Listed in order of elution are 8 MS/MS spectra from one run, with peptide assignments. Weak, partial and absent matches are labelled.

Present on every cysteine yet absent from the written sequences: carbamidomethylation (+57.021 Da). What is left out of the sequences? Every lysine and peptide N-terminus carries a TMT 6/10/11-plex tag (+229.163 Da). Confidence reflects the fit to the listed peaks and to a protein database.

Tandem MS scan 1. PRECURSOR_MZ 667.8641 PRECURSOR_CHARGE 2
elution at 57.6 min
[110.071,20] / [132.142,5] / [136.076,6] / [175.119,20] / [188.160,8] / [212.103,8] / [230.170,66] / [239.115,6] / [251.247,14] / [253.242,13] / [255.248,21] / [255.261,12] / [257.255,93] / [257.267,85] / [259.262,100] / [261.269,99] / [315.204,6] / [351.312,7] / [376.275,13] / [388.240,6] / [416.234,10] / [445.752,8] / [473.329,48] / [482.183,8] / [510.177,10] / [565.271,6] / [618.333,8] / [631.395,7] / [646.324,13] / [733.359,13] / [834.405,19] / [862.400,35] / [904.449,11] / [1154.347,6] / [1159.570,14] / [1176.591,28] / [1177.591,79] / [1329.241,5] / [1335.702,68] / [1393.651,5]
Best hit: GETESEPK (0.80)
Observed mass: 1333.714 Da
Peaks accounted for: [(230.170, "cleaved tag"), (376.275, "y1"), (388.240, "a2"), (416.234, "b2"), (473.329, "y2"), (618.333, "a4"), (646.324, "b4"), (733.359, "b5"), (834.405, "a6"), (862.400, "b6")]

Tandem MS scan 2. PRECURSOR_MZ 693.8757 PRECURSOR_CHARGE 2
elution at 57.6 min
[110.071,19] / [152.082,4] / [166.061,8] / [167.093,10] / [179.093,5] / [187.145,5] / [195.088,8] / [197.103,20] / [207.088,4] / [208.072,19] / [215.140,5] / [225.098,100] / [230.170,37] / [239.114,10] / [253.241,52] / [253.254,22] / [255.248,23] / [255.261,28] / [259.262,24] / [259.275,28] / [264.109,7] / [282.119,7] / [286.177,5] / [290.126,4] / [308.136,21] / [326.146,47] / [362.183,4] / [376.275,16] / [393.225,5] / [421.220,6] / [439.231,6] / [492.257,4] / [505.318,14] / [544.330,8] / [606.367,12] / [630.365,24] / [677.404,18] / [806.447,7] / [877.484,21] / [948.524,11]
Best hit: unidentified
Observed mass: 1385.737 Da

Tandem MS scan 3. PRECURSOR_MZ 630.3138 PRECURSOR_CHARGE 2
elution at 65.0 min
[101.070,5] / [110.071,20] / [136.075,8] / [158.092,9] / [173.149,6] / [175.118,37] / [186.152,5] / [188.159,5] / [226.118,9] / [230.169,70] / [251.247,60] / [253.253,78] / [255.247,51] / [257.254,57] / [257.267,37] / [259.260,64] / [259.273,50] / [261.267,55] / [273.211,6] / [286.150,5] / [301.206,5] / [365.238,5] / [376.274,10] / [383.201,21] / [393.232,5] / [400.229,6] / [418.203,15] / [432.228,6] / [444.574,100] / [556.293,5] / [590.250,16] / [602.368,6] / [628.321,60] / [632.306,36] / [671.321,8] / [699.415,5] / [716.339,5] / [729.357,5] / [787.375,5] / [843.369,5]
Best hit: AESDPMPQR (0.80)
Observed mass: 1258.613 Da
Peaks accounted for: [(101.070, "immonium Q"), (158.092, "y1-NH3"), (175.118, "y1"), (230.169, "cleaved tag"), (273.211, "a1"), (286.150, "y2-NH3"), (301.206, "b1"), (383.201, "y3-NH3"), (400.229, "y3"), (628.321, "y5"), (632.306, "b4"), (729.357, "b5")]

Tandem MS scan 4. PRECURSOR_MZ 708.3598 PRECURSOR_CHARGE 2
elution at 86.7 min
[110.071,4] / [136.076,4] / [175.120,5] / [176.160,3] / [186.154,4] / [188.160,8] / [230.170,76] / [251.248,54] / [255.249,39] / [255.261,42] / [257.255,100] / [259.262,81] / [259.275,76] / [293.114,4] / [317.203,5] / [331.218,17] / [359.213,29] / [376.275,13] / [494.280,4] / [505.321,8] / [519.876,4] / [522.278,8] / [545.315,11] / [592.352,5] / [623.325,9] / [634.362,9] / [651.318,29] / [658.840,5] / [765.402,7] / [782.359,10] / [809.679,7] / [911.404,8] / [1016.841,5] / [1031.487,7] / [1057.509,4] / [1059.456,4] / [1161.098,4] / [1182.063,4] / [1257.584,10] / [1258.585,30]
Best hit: EYEMEEK (0.90)
From protein: Cilia- and flagella-associated protein 36 (MGAL_10B016340, A0A8B6C0Q6) | Observed mass: 1414.705 Da | Order taken from the database: none
Peaks accounted for: [(136.076, "immonium Y"), (230.170, "cleaved tag"), (331.218, "a1"), (359.213, "b1"), (376.275, "y1"), (494.280, "a2"), (505.321, "y2"), (522.278, "b2"), (623.325, "a3"), (634.362, "y3"), (651.318, "b3"), (765.402, "y4"), (782.359, "b4"), (911.404, "b5"), (1057.509, "y6")]

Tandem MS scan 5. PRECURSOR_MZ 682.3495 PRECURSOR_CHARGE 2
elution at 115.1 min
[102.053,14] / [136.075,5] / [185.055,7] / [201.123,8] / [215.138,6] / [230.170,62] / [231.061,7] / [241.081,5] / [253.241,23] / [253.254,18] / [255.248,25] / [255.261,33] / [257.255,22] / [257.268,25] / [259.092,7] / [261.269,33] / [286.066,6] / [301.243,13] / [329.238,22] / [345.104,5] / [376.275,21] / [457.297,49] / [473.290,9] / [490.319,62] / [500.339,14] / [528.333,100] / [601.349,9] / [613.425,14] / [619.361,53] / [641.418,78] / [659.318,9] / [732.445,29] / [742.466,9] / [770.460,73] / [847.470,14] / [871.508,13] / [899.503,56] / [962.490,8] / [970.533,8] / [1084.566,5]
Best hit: no confident match
Observed mass: 1362.684 Da

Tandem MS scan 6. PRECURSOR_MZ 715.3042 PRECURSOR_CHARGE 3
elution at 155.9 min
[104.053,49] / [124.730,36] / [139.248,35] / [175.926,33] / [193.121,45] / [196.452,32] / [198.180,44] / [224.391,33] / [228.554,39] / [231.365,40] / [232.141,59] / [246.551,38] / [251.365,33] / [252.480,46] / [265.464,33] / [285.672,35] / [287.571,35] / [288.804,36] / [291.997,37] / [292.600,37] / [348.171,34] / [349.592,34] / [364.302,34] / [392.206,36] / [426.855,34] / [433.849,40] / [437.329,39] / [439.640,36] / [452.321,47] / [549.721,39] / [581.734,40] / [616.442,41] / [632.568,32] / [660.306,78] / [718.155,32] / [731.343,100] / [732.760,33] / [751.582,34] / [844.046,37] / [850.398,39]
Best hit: DAEDAMDAMDMQMLDGR (0.60)
Observed mass: 2142.891 Da
Peaks accounted for: [(104.053, "immonium M"), (232.141, "y2"), (660.306, "b4"), (731.343, "b5"), (850.398, "y7")]

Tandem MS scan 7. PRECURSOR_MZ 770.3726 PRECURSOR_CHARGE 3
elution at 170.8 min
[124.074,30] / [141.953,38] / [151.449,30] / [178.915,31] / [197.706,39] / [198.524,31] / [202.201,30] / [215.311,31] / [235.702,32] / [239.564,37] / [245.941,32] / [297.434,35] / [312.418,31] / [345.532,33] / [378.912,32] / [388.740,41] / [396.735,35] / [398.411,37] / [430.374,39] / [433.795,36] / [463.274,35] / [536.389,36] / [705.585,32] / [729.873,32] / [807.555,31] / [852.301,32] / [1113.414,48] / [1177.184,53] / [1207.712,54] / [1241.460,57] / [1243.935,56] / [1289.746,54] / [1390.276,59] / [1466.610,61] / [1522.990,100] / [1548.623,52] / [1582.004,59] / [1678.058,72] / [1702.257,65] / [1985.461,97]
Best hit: no reliable match
Observed mass: 2308.096 Da

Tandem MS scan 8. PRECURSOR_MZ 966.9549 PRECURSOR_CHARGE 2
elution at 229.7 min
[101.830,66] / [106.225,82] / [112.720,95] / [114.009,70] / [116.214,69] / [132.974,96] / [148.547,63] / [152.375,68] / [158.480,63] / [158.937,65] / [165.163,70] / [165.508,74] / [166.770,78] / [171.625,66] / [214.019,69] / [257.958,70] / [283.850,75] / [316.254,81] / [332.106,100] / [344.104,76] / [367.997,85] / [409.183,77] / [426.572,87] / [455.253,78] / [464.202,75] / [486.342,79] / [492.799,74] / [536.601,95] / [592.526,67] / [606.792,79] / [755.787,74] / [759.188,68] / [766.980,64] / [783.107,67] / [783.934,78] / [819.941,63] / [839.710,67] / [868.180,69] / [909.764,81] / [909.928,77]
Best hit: not identified
Observed mass: 1931.895 Da

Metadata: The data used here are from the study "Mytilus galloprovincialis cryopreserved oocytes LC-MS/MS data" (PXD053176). Sampled organism(s): Mytilus galloprovincialis. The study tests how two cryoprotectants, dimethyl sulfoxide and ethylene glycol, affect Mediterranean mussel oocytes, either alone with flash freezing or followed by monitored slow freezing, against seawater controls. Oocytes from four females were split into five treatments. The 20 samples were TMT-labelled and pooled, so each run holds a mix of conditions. Sample details: material: oocytes; multiplexed conditions: seawater control, DMSO 1.5 M, ethylene glycol 1.5 M, each cryoprotectant with flash freezing or monitored slow freezing; fraction: 1. Peptides were produced with trypsin as the protease. MS instrument: LTQ Orbitrap Elite.